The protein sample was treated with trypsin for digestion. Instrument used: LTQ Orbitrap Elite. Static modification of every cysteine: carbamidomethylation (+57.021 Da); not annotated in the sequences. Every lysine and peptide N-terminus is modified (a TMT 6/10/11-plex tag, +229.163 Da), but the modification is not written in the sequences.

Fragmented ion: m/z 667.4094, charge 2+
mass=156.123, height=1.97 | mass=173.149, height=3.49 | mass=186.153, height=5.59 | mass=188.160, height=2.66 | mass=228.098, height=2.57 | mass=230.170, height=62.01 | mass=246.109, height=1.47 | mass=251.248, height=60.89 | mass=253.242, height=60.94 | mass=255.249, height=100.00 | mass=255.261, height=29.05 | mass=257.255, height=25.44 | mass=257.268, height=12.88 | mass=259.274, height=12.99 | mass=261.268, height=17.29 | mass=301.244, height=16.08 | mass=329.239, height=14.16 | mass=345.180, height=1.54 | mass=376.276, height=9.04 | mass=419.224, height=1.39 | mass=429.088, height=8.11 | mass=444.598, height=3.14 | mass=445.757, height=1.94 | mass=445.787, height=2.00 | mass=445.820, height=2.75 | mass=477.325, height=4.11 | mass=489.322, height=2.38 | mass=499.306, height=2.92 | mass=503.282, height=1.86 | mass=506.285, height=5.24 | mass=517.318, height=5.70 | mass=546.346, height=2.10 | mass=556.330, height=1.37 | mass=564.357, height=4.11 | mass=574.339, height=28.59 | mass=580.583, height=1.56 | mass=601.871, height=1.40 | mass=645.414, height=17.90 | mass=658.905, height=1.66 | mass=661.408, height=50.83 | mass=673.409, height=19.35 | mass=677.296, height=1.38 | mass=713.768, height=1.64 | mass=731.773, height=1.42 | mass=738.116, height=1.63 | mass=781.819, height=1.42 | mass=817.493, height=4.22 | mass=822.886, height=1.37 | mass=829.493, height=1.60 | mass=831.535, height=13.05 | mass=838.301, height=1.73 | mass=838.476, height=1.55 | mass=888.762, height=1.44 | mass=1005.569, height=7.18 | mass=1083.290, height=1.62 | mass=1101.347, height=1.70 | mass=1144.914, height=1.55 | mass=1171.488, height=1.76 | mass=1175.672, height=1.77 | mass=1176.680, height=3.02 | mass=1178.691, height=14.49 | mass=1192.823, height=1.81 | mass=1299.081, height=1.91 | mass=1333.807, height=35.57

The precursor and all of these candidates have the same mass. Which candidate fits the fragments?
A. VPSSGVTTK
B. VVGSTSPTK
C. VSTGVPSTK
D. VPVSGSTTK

The answer is VSTGVPSTK, option C.

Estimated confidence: very high
Explained peaks: 376.276 is y1 +K | 477.325 is y2 +T | 564.357 is y3 +S | 661.408 is y4 +P | 817.493 is y6 +GV | 1005.569 is y8 +ST | 329.239 is b1 +V | 517.318 is b3 +ST | 574.339 is b4 +G | 673.409 is b5 +V | 546.346 is y3-H2O | 499.306 is b3-H2O | 556.330 is b4-H2O | 301.244 is a1 | 489.322 is a3 | 645.414 is a5 | 1333.807 is precursor | 228.098 is STG-H2O internal | 246.109 is STG internal | 345.180 is STGV internal | 230.170 is tag ion